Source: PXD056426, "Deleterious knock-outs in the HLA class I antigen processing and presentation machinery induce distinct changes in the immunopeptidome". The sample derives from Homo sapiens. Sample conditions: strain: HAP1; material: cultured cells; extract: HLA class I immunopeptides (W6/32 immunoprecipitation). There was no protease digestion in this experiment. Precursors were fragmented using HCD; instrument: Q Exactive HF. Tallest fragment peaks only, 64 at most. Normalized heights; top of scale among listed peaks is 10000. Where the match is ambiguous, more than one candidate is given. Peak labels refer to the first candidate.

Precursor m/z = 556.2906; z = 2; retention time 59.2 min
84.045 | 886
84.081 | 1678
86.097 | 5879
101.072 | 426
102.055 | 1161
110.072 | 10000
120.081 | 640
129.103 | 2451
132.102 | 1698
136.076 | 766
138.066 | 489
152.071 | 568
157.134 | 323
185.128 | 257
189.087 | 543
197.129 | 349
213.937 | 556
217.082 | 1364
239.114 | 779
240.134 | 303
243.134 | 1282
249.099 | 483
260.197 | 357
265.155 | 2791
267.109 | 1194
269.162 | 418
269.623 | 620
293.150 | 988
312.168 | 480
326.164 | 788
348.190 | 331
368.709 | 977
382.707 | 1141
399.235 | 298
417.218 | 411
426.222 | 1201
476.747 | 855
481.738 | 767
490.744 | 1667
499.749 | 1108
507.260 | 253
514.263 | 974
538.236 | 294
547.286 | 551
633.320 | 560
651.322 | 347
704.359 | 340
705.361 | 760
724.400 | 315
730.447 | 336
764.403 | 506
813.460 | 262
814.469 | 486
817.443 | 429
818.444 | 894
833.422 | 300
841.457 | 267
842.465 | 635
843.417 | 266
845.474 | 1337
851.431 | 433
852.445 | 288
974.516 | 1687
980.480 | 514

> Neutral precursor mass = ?
Neutral mass: 1110.567 Da; formula: (m/z − 1.00728) × 2.

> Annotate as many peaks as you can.
84.045 immonium E-H2O | 86.097 immonium L/I | 102.055 immonium E | 110.072 immonium H | 132.102 y1 | 189.087 internal SE-CO | 217.082 internal SE | 239.114 a2 | 243.134 y2-H2O | 249.099 b2-H2O | 267.109 b2 | 269.623 b4++ | 326.164 b5++ | 382.707 b6++ | 417.218 b7-H2O++ | 426.222 b7++ | 481.738 b8-H2O++ | 490.744 b8++ | 514.263 internal EDRI | 538.236 b4 | 547.286 precursor-H2O++ | 651.322 b5 | 730.447 y6 | 764.403 b6 | 833.422 b7-H2O | 845.474 y7 | 851.431 b7 | 974.516 y8 | 980.480 b8

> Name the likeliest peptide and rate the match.
HEDRIISEL
Confidence: high, 99%

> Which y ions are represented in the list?
y1, y6, y7 and y8.

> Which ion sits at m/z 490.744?
The ion at m/z 490.744 is b8++, corresponding to the first 8 residues (HEDRIISE), charge 2+.

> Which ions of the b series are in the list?
b2, b4, b5, b6, b7 and b8.

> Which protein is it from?
Centrosomal protein of 120 kDa (CEP120, Q8N960), residues 963 to 971.